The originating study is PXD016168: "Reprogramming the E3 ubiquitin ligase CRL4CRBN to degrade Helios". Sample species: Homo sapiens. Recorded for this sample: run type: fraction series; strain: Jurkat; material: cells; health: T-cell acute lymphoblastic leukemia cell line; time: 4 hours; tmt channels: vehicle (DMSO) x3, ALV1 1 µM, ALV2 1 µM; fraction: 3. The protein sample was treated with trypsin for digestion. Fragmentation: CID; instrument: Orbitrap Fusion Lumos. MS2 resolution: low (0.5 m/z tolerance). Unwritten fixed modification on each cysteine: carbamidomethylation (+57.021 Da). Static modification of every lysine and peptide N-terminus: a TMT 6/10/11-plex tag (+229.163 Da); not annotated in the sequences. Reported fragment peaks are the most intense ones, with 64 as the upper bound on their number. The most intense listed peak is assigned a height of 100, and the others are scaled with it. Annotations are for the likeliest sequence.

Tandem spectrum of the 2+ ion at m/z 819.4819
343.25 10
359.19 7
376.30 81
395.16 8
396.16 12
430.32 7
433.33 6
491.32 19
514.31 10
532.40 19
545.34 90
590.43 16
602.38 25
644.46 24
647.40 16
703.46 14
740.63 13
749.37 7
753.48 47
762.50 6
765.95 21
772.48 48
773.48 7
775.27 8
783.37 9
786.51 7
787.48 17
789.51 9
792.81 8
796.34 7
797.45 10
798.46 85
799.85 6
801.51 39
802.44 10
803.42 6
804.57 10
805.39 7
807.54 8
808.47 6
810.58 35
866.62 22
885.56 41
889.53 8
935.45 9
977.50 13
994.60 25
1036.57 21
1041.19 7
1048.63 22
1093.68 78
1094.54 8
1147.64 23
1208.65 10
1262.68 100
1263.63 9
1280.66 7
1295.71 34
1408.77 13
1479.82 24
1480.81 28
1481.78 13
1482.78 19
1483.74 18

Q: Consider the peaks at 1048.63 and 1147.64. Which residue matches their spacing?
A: Taking the difference yields 99.01, in agreement with valine (V), residue mass 99.07.

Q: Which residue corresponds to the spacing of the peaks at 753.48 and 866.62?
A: A residue mass of 113.08, that of leucine or isoleucine (L/I), matches the observed gap of 113.14.

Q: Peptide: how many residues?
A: Peptide length = 10 residues.

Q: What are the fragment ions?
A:
  376.30 y1
  491.32 y2
  590.43 y3
  753.48 y4
  866.62 y5
  994.60 y6
  1093.68 y7
  1208.65 y8
  1295.71 y9
  343.25 b1
  430.32 b2
  545.34 b3
  644.46 b4
  772.48 b5
  885.56 b6
  1048.63 b7
  1147.64 b8
  1262.68 b9
  359.19 y1-NH3
  977.50 y6-NH3
  810.58 prec-H2O++
  773.48 b5 isotope
  1094.54 y7 isotope
  1263.63 b9 isotope

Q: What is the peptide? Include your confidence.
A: LSDVQIYVDK
Certainty: 99%

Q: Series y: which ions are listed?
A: y1, y2, y3, y4, y5, y6, y7, y8 and y9.